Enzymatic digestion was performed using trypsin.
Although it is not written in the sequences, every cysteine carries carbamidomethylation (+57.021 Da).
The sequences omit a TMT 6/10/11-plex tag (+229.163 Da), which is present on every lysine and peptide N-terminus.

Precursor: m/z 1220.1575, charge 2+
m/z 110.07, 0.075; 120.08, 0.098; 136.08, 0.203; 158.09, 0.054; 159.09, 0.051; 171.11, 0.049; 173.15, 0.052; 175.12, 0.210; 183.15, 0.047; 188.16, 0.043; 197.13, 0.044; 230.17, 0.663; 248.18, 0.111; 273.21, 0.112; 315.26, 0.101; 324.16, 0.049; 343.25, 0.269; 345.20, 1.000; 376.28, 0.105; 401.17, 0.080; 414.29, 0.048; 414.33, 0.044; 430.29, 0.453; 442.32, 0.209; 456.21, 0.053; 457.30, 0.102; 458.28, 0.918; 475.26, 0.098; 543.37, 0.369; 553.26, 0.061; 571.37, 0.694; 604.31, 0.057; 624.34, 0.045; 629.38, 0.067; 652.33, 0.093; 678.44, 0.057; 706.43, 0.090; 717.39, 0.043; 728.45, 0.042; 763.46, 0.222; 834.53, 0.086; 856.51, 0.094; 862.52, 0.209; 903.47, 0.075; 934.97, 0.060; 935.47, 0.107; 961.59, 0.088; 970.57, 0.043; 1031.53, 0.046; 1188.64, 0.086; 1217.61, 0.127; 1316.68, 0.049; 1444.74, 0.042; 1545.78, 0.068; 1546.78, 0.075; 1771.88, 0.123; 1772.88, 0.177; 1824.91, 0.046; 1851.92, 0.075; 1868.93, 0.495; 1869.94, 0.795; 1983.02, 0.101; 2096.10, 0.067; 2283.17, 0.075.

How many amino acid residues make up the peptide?
It contains 18 residues.

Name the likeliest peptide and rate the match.
DILPPETQVWQWIEQTAR (0.90)

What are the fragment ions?
345.20 is b1; 458.28 is b2; 1869.94 is y15 isotope; 571.37 is b3; 230.17 is intact tag; 1868.93 is y15; 430.29 is a2; 543.37 is a3; 175.12 is y1; 1772.88 is y14 isotope; 1217.61 is y9; 1771.88 is y14; 935.47 is y15 2+ isotope; 475.26 is y4; 652.33 is int PPETQV; 1546.78 is y12 isotope; 903.47 is y7; 1545.78 is y12; 553.26 is int PPETQ; 934.97 is y15 2+; 604.31 is y5; 158.09 is y1-NH3; 456.21 is int PETQ; 159.09 is Imm-W; 1316.68 is y10; 324.16 is int PPE; 1031.53 is y8; 717.39 is y6; 1444.74 is y11

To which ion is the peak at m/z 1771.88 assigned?
m/z 1771.88 represents y14, namely the last 14 residues (PETQVWQWIEQTAR), charge 1+.

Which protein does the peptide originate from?
Histidine--tRNA ligase (hisS, Q31KX6), residues 12 to 29 (other genes whose proteins hold it: 1).

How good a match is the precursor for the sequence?
A theoretical m/z of 1220.1471 puts the error at +8.5 ppm.